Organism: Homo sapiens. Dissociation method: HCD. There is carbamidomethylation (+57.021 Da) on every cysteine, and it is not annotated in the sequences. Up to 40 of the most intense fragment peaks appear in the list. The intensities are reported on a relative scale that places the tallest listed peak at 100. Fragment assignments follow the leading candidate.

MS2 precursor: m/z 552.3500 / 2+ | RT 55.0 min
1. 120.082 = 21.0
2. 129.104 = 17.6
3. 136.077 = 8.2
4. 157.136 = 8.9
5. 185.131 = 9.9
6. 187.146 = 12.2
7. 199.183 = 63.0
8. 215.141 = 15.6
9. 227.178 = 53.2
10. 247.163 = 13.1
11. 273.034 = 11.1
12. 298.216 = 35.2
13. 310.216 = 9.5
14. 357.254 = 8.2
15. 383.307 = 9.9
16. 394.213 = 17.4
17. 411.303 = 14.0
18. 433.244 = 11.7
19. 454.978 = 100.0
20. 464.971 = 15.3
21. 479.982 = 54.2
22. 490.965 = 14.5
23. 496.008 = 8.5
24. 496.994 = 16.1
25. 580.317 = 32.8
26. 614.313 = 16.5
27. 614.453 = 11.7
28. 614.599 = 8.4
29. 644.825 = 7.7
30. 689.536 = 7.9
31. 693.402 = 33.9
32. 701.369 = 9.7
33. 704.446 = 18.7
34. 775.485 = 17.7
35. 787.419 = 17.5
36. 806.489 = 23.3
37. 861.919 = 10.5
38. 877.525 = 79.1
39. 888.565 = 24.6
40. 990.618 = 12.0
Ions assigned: 120.082 (immonium F), 129.104 (y1-H2O), 157.136 (int LA-CO), 185.131 (int LA), 199.183 (a2), 227.178 (b2), 298.216 (b3), 383.307 (a4), 411.303 (b4), 433.244 (y4), 580.317 (y5), 693.402 (y6), 806.489 (y7), 877.525 (y8), 990.618 (y9)
Ranking:
1) LLALLFSAQK [99%]
Mods: none | Calculated mass: 1102.6750 Da | Explained intensity: 48% | Backbone bonds with an ion: 6 of 9 | Species: Homo sapiens | Precursor neutral mass: 1102.685 Da